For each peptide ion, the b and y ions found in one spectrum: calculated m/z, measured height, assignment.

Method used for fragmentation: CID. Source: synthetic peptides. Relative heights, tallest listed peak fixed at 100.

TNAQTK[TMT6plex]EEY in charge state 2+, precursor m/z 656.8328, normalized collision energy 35
216.10 8 b2
287.14 9 b3
311.12 4 y2
399.22 3 y4 2+
415.19 14 b4
437.25 16 b6 2+
440.17 11 y3
449.74 6 y5 2+
501.77 24 b7 2+
513.77 9 y6 2+
516.24 6 b5
549.29 43 y7 2+
566.30 100 b8 2+
606.31 6 y8 2+
797.42 21 y4
873.50 31 b6
898.47 36 y5
1002.54 19 b7
1026.53 14 y6
1097.57 15 y7
1131.58 2 b8

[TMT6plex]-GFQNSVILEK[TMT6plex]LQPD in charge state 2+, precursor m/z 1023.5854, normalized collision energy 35
359.16 1 y3
562.32 2 b3
676.36 3 b4
763.39 3 b5
787.97 17 b10 2+
829.50 5 y5
844.51 22 b11 2+
862.46 8 b6
880.49 2 y13 2+
908.54 100 b12 2+
957.07 13 b13 2+
958.54 7 y6
975.55 8 b7
1071.62 4 y7
1088.63 3 b8
1184.71 3 y8
1217.67 5 b9
1283.78 1 y9
1370.81 2 y10

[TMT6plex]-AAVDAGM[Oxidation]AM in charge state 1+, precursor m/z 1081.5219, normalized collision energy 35
301.21 1 b1
372.24 10 b2
471.31 19 b3
586.34 100 b4
657.38 27 b5
714.40 23 b6
781.32 6 y8
861.43 39 b7
932.47 54 b8

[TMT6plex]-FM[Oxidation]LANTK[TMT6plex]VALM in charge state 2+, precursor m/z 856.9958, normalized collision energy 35
377.24 12 b1
524.27 6 b2
595.36 5 y9 2+
637.36 7 b3
640.88 23 b7 2+
668.88 1 y10 2+
690.41 55 b8 2+
708.40 7 b4
725.93 100 b9 2+
782.47 65 b10 2+
790.51 12 y5
822.44 4 b5
891.55 8 y6
923.49 3 b6
1005.60 15 y7
1076.63 18 y8
1189.72 11 y9
1336.75 6 y10

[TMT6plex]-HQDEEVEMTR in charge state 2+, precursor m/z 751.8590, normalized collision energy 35
276.17 2 y2
367.23 20 b1
407.21 26 y3
434.70 14 b5 2+
484.24 6 b6 2+
495.29 16 b2
504.72 4 y8 2+
536.25 4 y4
548.76 19 b7 2+
568.75 4 y9 2+
610.31 95 b3
614.28 2 b8 2+
635.32 33 y5
664.80 7 b9 2+
739.36 18 b4
764.36 12 y6
868.40 30 b5
893.40 100 y7
967.47 14 b6
1008.43 23 y8
1096.51 36 b7
1136.49 22 y9
1227.55 13 b8
1328.60 12 b9

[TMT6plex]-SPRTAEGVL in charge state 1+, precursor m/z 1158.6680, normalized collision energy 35
570.36 8 b3
671.40 5 b4
742.44 12 b5
745.42 1 y7
842.47 28 y8
871.48 100 b6
928.50 11 b7
1027.57 30 b8

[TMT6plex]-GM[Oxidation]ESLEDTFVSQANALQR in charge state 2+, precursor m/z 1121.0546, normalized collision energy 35
416.26 3 y3
434.23 1 b2
487.30 3 y4
563.27 5 b3
567.31 1 y10 2+
601.34 6 y5
650.30 4 b4
672.38 9 y6
763.39 5 b5
800.44 10 y7
887.47 38 y8
892.43 11 b6
986.54 15 y9
1007.46 45 b7
1108.50 2 b8
1133.61 12 y10
1234.65 100 y11
1255.57 8 b9
1349.68 24 y12
1354.64 16 b10
1441.67 2 b11
1478.72 15 y13
1569.73 3 b12
1591.81 7 y14
1640.77 2 b13
1678.84 15 y15
1754.81 1 b14
1807.88 3 y16
1825.85 2 b15
1938.93 2 b16

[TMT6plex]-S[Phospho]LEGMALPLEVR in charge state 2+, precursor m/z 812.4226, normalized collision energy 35
274.19 32 y2
397.17 15 b1
399.25 5 y7 2+
403.23 5 y3
464.77 4 y8 2+
493.28 2 y9 2+
510.25 3 b2
516.31 5 y4
613.37 100 y5
614.34 23 y11 2+
639.30 38 b3
696.32 22 b4
726.45 52 y6
797.49 47 y7
827.36 19 b5
898.39 30 b6
928.53 15 y8
985.55 74 y9
1011.48 71 b7
1108.53 3 b8
1114.59 26 y10
1221.62 6 b9
1227.68 39 y11
1350.66 34 b10
1449.73 12 b11

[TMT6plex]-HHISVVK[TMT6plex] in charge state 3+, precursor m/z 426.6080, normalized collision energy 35
252.65 46 b2 2+
287.71 3 y3 2+
309.19 71 b3 2+
331.23 3 y4 2+
352.71 38 b4 2+
367.23 23 b1
376.28 52 y1
387.77 7 y5 2+
402.24 24 b5 2+
451.77 15 b6 2+
456.30 7 y6 2+
475.34 53 y2
504.29 67 b2
574.41 31 y3
617.37 6 b3
661.44 100 y4
774.53 3 y5

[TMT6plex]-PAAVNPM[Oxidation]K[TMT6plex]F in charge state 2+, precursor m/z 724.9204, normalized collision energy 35
327.22 2 b1
384.22 2 y4 2+
398.26 17 b2
441.24 8 y5 2+
469.30 43 b3
490.78 3 y6 2+
523.34 11 y2
526.29 3 y7 2+
561.81 11 y8 2+
568.37 55 b4
642.38 96 b8 2+
670.38 12 y3
682.41 100 b5
767.43 48 y4
779.46 2 b6
881.48 37 y5
926.50 6 b7
980.54 15 y6
1051.58 12 y7
1122.62 5 y8
1283.75 2 b8

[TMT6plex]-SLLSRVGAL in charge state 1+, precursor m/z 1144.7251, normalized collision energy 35
430.29 9 b2
515.33 4 y5
543.37 21 b3
602.36 10 y6
630.40 9 b4
715.45 6 y7
786.50 32 b5
828.53 6 y8
885.57 7 b6
942.59 11 b7
1013.63 100 b8

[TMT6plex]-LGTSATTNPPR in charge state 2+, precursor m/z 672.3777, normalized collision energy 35
272.17 3 y2
343.25 39 b1
369.22 38 y3
400.28 16 b2
422.22 4 y8 2+
483.27 11 y4
501.32 20 b3
584.32 8 y5
588.36 16 b4
659.39 18 b5
685.36 11 y6
756.40 16 y7
760.44 16 b6
843.43 35 y8
861.49 17 b7
944.48 18 y9
975.53 100 b8
1001.50 87 y10
1072.58 5 b9
1169.64 7 b10

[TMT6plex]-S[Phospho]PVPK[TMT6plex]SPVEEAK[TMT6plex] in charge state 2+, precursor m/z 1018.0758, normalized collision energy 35
376.28 7 y1
397.17 15 b1
447.31 12 y2
576.36 11 y3
593.29 20 b3
690.34 2 b4
705.40 6 y4
721.93 46 y9 2+
771.47 6 y10 2+
794.92 1 b10 2+
804.47 2 y5
820.00 100 y11 2+
830.44 2 b11 2+
901.52 28 y6
988.55 22 y7
1047.60 6 b5
1134.63 1 b6
1330.75 2 b8
1345.81 1 y8
1442.86 58 y9
1459.80 2 b9
1541.93 2 y10
1588.84 2 b10
1638.98 28 y11
1659.88 3 b11

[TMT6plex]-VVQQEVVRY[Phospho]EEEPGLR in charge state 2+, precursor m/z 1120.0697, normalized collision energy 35
329.24 4 b1
428.31 10 b2
442.28 100 y4
536.72 2 y8 2+
556.37 13 b3
571.32 35 y5
584.36 1 b8 2+
664.31 3 y10 2+
684.42 11 b4
700.36 22 y6
770.39 4 b10 2+
813.47 29 b5
829.41 6 y7
834.91 3 b11 2+
899.43 15 b12 2+
912.54 15 b6
947.96 12 b13 2+
955.95 40 y15 2+
976.47 8 b14 2+
1011.60 20 b7
1033.01 17 b15 2+
1167.70 11 b8
1228.54 7 y9
1327.60 5 y10
1410.73 2 b9
1426.67 11 y11
1539.78 21 b10
1555.72 3 y12
1668.82 42 b11
1683.77 3 y13
1797.86 82 b12
1811.83 2 y14
1894.91 1 b13
1910.90 2 y15
1951.94 3 b14